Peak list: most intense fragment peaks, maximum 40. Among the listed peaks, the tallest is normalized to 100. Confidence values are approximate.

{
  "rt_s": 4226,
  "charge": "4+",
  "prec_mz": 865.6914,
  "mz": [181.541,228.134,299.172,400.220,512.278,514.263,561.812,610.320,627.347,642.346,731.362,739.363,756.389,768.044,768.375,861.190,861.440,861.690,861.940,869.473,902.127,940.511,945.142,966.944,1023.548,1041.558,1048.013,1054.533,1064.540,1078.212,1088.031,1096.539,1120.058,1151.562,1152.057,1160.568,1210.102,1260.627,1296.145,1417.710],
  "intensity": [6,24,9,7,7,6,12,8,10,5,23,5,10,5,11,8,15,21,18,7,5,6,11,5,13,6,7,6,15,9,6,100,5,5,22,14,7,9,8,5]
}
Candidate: LNATNIELATVQPGQNFHM[Oxidation]FTKEELEEVIK, strong
Modifications: oxidation on M19; Molecular formula: C153H243N39O50S; Theoretical neutral mass: 3458.7392 Da; Intensity explained: 87%; Protein: Proteasome subunit alpha type-5 (PSMA5, P28066)
What each peak is:
228.134	b(2)
299.172	b(3)
400.220	b(4)
514.263	b(5)
610.320	b(6)-NH3
627.347	b(6)
731.362	y(18)+++
739.363	b(7)-NH3
756.389	b(7)
861.190	precursor-H2O++++
861.440	precursor-NH3++++
861.690	precursor-NH3++++ isotope
861.940	precursor-NH3++++ 2nd isotope
869.473	b(8)
902.127	y(23)+++
940.511	b(9)
945.142	y(24)+++
1023.548	b(10)-H2O
1041.558	b(10)
1048.013	y(17)++
1054.533	y(27)+++
1064.540	y(18)-CH4SO++
1078.212	y(28)+++
1088.031	y(18)-NH3++
1096.539	y(18)++
1151.562	y(19)-H2O++
1152.057	y(19)-NH3++
1160.568	y(19)++
1210.102	y(20)++
1260.627	y(21)++
1296.145	y(22)++

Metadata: This sample is of Homo sapiens origin. SDA in situ photo-crosslinking, streptavidin pulldown of RPN11-tagged proteasomes, TEV elution, digestion, peptide SEC then SCX fractionation, Orbitrap Eclipse with FAIMS and BoxCar acquisition. Sample details: strain: HCT116; material: cells; genotype: RPN11 biotin-TEV tagged knock-in; treatment: in situ SDA UV crosslinking. Proteolysis: trypsin. The mass spectrometer was Orbitrap Eclipse.